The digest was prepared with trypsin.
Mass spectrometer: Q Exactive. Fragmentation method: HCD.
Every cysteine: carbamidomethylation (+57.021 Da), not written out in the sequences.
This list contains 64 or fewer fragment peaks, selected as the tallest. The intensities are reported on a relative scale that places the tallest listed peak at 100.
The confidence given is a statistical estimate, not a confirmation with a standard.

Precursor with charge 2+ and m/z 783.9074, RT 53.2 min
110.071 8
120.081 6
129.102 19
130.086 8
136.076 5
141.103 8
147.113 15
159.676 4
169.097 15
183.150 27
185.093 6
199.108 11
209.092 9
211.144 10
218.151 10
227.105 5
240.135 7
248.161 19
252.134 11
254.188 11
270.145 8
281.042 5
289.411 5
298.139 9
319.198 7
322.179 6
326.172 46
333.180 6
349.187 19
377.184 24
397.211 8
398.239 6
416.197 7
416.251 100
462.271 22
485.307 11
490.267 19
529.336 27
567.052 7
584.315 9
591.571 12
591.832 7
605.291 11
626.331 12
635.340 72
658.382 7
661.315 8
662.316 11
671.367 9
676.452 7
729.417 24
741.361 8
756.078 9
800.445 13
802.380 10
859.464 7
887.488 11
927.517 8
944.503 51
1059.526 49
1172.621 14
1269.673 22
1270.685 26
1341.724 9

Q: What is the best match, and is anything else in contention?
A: EPAPLN[Deamidated]GSAAELPATK (almost certain)

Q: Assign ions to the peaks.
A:
y1-18: 129.102
y1-17: 130.086
internal PA-28: 141.103
y1: 147.113
internal PA: 169.097
internal PL-28: 183.150
a2: 199.108
b2-18: 209.092
internal PL: 211.144
b2: 227.105
y2: 248.161
a3: 270.145
b3: 298.139
y3: 319.198
internal PLN[Deamidated]: 326.172
b4-18: 377.184
internal APLN[Deamidated]: 397.211
y4-18: 398.239
y4: 416.251
b5-18: 490.267
y5: 529.336
b6-18: 605.291
y13-18^2: 626.331
y13^2: 635.340
y6: 658.382
b7-18: 662.316
y7: 729.417
y8: 800.445
y9: 887.488
y10: 944.503
y11: 1059.526
y12: 1172.621
y13: 1269.673
y13+i: 1270.685

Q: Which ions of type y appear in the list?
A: y1, y2, y3, y4, y5, y6, y7, y8, y9, y10, y11, y12 and y13.

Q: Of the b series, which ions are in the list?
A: b2 and b3.

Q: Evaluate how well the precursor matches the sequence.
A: Referenced to the computed m/z of 783.9041, the error is +4.2 ppm.